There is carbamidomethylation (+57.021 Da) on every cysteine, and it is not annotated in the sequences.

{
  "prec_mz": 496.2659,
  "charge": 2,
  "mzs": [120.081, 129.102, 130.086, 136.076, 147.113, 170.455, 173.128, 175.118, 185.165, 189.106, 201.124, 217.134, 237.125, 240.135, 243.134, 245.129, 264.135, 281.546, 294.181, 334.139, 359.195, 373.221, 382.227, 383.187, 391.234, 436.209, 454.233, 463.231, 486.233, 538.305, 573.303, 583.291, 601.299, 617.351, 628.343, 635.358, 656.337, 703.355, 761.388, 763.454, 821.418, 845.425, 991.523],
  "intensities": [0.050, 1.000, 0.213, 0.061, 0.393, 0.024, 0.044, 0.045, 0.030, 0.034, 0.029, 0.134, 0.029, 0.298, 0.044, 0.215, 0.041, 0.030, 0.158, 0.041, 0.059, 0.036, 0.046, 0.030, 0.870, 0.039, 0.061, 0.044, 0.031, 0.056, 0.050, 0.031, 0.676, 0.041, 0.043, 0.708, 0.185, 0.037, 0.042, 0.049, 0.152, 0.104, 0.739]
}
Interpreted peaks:
- 147.11: y1 +K
- 294.18: y2 +F
- 391.23: y3 +P
- 538.31: y4 +F
- 635.36: y5 +P
- 763.45: y6 +K
- 382.23: y6^2
- 454.23: b4
- 601.30: b5 +F
- 845.43: b7 +PF
- 129.10: y1-18
- 130.09: y1-17
- 373.22: y3-18
- 583.29: b5-18
- 573.30: a5
- 991.52: prec
- 217.13: int(PF-28)
- 245.13: int(PF)
- 120.08: immonium F
Match: [+42.0106]-GEKPFPFK (confident, 99%)
Formula: C49H70N10O12; Share of listed intensity explained: 79%; Order taken from the database: G1-E2

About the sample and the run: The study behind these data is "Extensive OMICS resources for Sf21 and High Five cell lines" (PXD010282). The study's record names Spodoptera frugiperda and Trichoplusia ni. Experimental condition: strain: High Five; material: cells; extract: tryptic peptides, high pH reversed-phase prefractionated; method: MaxQuant Andromeda peak list, HCD FTMS. Proteins were subjected to digestion with trypsin. Charge deconvolution was applied to those fragments whose charge was readable.